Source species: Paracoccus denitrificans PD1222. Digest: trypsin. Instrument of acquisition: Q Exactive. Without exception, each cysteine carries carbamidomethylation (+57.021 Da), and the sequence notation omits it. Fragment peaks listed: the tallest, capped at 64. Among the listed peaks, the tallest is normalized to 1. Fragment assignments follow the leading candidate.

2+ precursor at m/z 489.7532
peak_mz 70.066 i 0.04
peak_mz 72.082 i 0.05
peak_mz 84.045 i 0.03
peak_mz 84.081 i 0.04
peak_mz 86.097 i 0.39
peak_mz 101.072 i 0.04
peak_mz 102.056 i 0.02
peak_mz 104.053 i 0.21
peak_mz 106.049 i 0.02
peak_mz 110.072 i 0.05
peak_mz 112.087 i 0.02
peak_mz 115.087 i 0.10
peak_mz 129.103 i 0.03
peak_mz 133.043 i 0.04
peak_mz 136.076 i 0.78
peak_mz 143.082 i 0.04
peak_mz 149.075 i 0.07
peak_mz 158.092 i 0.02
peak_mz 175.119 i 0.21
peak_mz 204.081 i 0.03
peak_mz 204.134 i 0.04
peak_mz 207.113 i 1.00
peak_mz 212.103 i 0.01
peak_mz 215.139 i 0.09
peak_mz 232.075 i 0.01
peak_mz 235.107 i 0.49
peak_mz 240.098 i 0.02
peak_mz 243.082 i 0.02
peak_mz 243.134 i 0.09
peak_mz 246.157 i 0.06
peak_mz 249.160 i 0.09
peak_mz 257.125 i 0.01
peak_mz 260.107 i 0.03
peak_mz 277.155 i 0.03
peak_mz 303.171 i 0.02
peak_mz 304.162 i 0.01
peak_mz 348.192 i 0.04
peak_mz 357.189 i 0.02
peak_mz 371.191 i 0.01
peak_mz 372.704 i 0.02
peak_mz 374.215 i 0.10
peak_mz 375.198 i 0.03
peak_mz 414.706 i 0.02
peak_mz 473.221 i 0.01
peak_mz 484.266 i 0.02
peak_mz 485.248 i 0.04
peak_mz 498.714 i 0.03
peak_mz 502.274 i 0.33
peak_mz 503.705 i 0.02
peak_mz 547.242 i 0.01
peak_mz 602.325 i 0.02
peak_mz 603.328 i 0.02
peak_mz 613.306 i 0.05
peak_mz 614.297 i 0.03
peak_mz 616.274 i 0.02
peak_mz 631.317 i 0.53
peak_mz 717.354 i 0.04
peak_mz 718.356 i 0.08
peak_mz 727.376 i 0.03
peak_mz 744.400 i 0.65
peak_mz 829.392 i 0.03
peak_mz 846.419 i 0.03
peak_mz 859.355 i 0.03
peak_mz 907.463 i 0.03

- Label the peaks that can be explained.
  84.045 E-H2O immonium, 86.097 L/I immonium, 101.072 Q immonium, 102.056 E immonium, 112.087 R-NH3 immonium, 136.076 Y immonium, 158.092 y1-NH3, 175.119 y1, 207.113 a2, 215.139 int(LE-CO), 235.107 b2, 243.134 int(LE), 246.157 y2, 249.160 int(YL-CO), 257.125 int(QQ), 277.155 int(YL), 348.192 b3, 357.189 y3-NH3, 371.191 int(LEQ), 372.704 y6 2+, 374.215 y3, 484.266 y4-H2O, 485.248 y4-NH3, 502.274 y4, 613.306 y5-H2O, 631.317 y5, 727.376 y6-NH3, 744.400 y6, 907.463 y7

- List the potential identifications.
  AYLEQQAR
Assignment confidence: very strong
Competing matches: nothing close

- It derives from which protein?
  DNA-binding protein (Pden_2263, A1B4B1), residues 79 to 86.

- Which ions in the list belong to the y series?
  y1, y2, y3, y4, y5, y6 and y7.

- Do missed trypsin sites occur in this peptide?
  None were missed.